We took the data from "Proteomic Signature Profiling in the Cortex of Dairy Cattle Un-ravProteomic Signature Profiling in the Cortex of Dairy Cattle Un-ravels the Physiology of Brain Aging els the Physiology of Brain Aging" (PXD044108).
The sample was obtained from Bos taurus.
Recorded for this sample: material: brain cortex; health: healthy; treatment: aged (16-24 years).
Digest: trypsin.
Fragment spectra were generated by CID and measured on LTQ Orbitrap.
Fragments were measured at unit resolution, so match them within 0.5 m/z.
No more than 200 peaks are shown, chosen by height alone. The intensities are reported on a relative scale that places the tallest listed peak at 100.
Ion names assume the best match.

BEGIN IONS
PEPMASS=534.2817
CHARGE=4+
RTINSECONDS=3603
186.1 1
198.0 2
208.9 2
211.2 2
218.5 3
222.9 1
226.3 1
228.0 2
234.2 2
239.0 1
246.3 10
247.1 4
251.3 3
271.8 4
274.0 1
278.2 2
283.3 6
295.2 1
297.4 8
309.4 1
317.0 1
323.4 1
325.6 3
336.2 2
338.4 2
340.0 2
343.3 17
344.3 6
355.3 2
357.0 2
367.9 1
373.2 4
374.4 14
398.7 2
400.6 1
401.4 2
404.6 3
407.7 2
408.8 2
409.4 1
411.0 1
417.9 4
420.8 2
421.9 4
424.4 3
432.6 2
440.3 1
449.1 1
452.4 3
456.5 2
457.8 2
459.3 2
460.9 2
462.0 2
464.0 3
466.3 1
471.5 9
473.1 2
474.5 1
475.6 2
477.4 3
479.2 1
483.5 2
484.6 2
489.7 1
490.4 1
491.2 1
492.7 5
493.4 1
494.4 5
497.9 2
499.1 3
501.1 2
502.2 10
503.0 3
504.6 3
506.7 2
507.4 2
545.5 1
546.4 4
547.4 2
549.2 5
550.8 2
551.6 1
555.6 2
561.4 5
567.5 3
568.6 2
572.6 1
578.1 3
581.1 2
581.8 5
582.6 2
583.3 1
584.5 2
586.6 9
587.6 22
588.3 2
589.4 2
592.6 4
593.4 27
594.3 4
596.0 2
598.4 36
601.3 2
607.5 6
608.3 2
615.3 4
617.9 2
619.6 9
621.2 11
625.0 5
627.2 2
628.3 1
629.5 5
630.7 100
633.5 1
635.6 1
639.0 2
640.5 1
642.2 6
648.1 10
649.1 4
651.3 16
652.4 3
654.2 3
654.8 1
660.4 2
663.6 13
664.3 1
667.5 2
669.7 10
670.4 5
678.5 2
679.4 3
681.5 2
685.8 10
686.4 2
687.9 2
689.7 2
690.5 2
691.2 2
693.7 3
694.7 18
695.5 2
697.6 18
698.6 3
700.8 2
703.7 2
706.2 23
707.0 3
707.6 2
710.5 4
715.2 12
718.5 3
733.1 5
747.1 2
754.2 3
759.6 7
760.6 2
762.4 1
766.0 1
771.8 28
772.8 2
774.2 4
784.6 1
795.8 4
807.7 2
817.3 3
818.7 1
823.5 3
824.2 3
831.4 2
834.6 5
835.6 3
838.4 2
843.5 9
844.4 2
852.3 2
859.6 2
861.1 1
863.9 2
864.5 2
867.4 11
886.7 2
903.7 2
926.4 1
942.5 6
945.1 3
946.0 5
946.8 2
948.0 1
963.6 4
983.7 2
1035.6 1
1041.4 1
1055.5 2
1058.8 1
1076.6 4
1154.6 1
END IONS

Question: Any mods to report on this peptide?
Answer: No, nothing to report.

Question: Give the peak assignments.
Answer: 246.3 -> y2 | 343.3 -> b3 | 374.4 -> y6++ | 586.6 -> b10++ | 587.6 -> b15+++ | 593.4 -> b5 | 594.3 -> b5 isotope | 598.4 -> y15+++ | 651.3 -> y11++ | 663.6 -> b17+++ | 685.8 -> b12-H2O++ or b12-NH3++ | 694.7 -> b12++ | 715.2 -> y12++ | 771.8 -> y13++ | 834.6 -> b7 | 835.6 -> b7 isotope | 963.6 -> y8 | 1076.6 -> y9

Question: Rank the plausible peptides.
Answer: ARDLHIQSHISETRDEVK
Confidence: 99%

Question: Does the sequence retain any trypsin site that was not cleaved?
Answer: 2, namely after R2 and R14.

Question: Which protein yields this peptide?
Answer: Guanine deaminase (GDA, A0AAA9S969), residues 232 to 249.

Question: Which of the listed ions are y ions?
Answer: y2, y6, y8, y9, y11, y12, y13 and y15.